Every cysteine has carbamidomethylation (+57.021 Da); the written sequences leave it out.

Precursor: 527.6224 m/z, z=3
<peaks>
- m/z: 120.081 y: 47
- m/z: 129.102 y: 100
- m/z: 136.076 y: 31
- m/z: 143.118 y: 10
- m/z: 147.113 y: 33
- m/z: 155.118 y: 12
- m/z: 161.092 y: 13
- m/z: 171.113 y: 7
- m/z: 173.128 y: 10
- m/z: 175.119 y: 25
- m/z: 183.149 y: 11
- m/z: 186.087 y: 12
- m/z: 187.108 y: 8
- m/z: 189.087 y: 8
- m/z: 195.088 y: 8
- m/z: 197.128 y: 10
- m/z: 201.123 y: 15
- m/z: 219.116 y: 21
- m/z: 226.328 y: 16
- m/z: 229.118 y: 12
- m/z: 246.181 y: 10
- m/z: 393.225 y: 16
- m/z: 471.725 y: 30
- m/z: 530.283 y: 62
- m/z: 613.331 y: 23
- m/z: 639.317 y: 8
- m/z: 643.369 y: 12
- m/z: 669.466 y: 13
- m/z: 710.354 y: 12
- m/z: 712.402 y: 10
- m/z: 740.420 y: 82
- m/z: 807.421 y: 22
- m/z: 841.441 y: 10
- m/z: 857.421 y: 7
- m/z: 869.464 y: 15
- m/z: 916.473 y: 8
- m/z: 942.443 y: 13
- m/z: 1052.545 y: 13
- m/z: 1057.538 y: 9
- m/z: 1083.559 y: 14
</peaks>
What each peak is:
740.42	y(6)
530.28	y(4)
120.08	imm F
175.12	y(1)
613.33	b(6)
393.23	y(3)
869.46	y(7)
1083.56	y(9)
643.37	y(5)
712.40	b(7)
841.44	b(8)
Peptide: KNAALDVEPIHAFR, probability 0.99
Formula: C71H113N21O20
Monoisotopic mass: 1579.8471 Da
Precursor mass error: -1.1 ppm
Matched intensity: 40%
Cleavages seen: 8 of 13
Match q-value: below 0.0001
Observed mass: 1579.845 Da
Residues the ladder does not order: K1-L5, A12-F13

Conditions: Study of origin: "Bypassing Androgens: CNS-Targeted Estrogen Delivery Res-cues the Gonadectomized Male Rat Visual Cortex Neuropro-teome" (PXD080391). The sample under study is from Rattus norvegicus. Sample conditions: strain: Brown Norway; material: visual cortex; treatment: orchiectomy. Peptides were generated by digestion with trypsin. Instrument: Orbitrap Exploris 480.